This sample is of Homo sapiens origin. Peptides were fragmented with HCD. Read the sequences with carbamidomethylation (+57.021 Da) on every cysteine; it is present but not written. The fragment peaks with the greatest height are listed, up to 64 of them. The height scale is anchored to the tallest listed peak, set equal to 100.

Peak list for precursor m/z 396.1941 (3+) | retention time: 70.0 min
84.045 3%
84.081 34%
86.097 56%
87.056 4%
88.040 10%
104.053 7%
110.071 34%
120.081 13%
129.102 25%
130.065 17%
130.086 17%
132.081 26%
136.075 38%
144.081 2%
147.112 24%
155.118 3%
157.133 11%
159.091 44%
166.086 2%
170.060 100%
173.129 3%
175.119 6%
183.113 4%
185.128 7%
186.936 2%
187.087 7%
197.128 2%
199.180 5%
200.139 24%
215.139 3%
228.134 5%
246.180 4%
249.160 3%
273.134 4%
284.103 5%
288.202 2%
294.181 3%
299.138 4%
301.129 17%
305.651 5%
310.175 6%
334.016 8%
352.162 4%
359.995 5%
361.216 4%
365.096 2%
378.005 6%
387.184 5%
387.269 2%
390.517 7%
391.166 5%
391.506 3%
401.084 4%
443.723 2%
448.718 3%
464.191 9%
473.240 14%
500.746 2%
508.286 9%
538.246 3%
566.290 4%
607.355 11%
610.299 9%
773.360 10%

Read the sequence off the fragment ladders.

The neutral mass calculated from the precursor m/z 396.1941 and charge 3+ is 1185.560 Da.

The y series is read from the C-terminus and starts from water plus a proton (19.018):
y1 147.112: +128.094 = K
y2 310.175: +163.063 = Y
y3 473.240: +163.065 = Y
y4 610.299: +137.059 = H
y5 773.360: +163.061 = Y
MH+ minus the last y ion: 413.21 = an unassigned stretch

Putting the steps together: (413.21 Da)YHYYK. This is not a full sequence.

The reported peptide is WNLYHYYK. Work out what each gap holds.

413.21 Da is WNL, whose residues add up to 413.206.
Total: 1185.561 Da calculated, 1185.560 Da from the precursor.

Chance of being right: 0.99
Explained peaks: 84.081: imm. K-NH3, 86.097: imm. L/I, 87.056: imm. N, 110.071: imm. H, 129.102: y1-H2O, 130.086: y1-NH3, 136.075: imm. Y, 147.112: y1, 159.091: imm. W, 200.139: int(NL-CO), 228.134: int(NL), 273.134: a2, 284.103: b2-NH3, 301.129: b2, 305.651: y4²⁺, 310.175: y2, 387.184: y5²⁺, 390.517: parent-NH3³⁺, 443.723: y6²⁺, 464.191: int(YHY), 473.240: y3, 500.746: y7²⁺, 610.299: y4, 773.360: y5